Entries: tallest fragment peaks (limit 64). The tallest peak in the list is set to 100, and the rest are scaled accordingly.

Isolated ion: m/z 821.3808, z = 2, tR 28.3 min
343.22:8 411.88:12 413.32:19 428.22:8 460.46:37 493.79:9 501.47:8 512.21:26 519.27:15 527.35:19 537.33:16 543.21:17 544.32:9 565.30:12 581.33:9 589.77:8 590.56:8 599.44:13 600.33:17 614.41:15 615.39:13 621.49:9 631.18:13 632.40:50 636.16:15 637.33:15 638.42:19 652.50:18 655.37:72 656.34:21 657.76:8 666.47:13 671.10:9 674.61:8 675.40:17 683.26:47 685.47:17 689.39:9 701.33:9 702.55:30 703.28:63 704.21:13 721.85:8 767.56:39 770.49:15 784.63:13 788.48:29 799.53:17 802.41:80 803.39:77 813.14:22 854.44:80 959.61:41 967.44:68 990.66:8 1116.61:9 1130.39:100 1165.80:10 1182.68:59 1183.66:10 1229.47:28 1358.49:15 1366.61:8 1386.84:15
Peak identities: 565.30 (y(5)) | 652.50 (y(6) +S) | 767.56 (y(7) +D) | 854.44 (y(8) +S) | 967.44 (y(9) +L) | 1130.39 (y(10) +Y) | 1229.47 (y(11) +V) | 1358.49 (y(12) +E) | 413.32 (b(4)) | 512.21 (b(5) +V) | 675.40 (b(6) +Y) | 788.48 (b(7) +L) | 990.66 (b(9) +SD) | 1366.61 (b(13)) | 770.49 (b(7)-H2O)
Match: SPVEVYLSDSSSDEK (confident, 99%)
Formula: C69H108N16O30; Monoisotopic mass: 1640.7417 Da; Matched intensity: 32%; Bond coverage: 9 of 14; Order taken from the database: S1-V3, S11-D13, E14-K15

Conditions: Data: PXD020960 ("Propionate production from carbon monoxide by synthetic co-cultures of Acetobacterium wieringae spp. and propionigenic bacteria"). The study covers Acetobacterium wieringae and Anaerotignum neopropionicum DSM 3847. The sample: strain: Acetobacterium wieringae strain JM + Anaerotignum neopropionicum DSM 3847; material: cell pellet; treatment: carbon monoxide with 20 mM acetate; medium: basal medium with 1 mM formate, 0.1 g/L yeast extract, 20 mM acetate, CO/N2/CO2 (50:30:20) headspace; time: day 15; extract: SDS lysate, in-gel trypsin digest; fraction: gel slice 3. Protease used: trypsin. The instrument in this experiment was LTQ Orbitrap; ions were fragmented by CID. Fragment m/z values are accurate only to about 0.5.